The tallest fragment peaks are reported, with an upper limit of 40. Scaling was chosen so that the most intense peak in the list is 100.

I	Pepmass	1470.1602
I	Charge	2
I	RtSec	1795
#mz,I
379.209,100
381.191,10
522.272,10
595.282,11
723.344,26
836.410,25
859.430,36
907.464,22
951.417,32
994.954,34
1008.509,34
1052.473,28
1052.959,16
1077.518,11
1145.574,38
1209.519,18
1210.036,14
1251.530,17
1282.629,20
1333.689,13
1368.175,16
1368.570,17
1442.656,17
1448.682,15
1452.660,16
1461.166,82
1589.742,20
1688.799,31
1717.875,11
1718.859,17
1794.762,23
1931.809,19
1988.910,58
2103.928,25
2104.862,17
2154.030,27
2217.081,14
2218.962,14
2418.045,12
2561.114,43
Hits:
1. GFGFIAQDDGGADVFC(+57.02)HHTAIQTDGFR	confident
Mods: carbamidomethylation on C16 | Molecular formula: C129H183N37O41S | Monoisotopic mass: 2938.3093 Da | Precursor error: -1.2 ppm | Share of listed intensity explained: 70% | Bond coverage: 14 of 26 | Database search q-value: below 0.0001
Marked peaks:
y3: 379.21
prec-H2O^2: 1461.17
y18: 1988.91
b24: 2561.11
y10: 1145.57
y9: 1008.51
y18^2: 994.95
b9: 951.42
y14: 1688.80
y6: 723.34
b20: 2103.93
b17: 1794.76
y8: 907.46
y11: 1282.63
y13: 1589.74
b18: 1931.81
y22^2: 1209.52
b13: 1251.53
y12: 1442.66
y20: 2218.96
y22: 2418.05
y5: 595.28
b5: 522.27

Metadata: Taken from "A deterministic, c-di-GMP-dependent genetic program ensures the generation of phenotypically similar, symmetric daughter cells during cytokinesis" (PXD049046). Sample origin: Myxococcus xanthus. Sample details: material: cells; treatment: biotin 100 µM and cephalexin 35 µg/ml; time: 4 h; medium: 1% CTT liquid medium; extract: streptavidin enrichment of biotinylated proteins, on-bead tryptic digest. Protease used: trypsin. For these measurements the instrument was Orbitrap Exploris 480 and fragmentation was done by HCD.